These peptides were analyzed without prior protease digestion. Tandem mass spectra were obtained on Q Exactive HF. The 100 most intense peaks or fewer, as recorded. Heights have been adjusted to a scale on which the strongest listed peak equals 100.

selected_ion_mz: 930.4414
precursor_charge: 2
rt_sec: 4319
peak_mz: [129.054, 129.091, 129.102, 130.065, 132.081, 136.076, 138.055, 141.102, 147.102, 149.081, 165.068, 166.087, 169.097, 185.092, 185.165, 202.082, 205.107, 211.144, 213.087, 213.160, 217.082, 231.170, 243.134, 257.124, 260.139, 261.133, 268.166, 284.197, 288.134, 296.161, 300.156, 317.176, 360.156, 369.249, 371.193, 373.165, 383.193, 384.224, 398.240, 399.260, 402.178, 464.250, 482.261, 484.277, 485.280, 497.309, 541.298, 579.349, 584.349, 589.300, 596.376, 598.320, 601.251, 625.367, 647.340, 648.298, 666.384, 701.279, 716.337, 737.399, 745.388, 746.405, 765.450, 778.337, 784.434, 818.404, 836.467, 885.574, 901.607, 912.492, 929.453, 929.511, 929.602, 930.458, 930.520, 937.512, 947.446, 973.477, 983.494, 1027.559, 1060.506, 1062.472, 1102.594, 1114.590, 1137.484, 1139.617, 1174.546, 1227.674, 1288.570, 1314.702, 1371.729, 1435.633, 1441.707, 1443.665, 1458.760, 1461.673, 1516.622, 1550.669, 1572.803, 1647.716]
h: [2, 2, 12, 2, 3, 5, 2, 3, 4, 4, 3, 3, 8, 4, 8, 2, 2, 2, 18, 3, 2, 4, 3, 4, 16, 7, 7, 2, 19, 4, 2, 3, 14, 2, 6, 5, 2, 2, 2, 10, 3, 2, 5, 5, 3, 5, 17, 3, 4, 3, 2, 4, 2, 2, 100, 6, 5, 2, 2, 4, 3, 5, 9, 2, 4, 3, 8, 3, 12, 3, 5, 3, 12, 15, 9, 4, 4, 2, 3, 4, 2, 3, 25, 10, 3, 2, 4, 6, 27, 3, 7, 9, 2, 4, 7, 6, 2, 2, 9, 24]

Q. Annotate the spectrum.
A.
immonium Y: 136.076
a2: 185.165
b2: 213.160
y2-H2O: 243.134
y5: 648.298
y7: 818.404
y8: 947.446
y9: 1062.472
y11: 1288.570
y12: 1435.633
y13: 1550.669
y14: 1647.716

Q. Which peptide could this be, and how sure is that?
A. VIPDFPEDEGIHYSEL - 0.99

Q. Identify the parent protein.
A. B-cell receptor CD22 (CD22, P20273, Homo sapiens), residues 810 to 825.

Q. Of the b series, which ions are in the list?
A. b2.